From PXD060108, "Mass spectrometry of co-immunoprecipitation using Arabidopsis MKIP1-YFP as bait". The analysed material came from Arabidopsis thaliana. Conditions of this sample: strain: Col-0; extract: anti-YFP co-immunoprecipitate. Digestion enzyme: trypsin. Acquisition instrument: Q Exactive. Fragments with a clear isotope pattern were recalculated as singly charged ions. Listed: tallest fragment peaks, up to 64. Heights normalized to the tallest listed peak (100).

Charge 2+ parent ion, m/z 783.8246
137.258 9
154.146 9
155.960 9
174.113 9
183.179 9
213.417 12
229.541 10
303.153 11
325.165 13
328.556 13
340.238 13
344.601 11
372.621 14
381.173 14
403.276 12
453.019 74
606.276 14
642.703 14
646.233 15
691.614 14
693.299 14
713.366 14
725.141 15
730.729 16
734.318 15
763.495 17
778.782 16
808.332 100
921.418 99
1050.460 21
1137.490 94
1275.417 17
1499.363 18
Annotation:
606.276	y5
646.233	b7
808.332	y7
921.418	y8
1050.460	y9
1137.490	y10
Candidate: AGGDESEIDSSQDEK, probability 0.90
Modifications: none; Theoretical neutral mass: 1565.6329 Da; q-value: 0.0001; Measured neutral mass: 1565.635 Da; Order taken from the database: A1-E5, D9-S10, S11-K15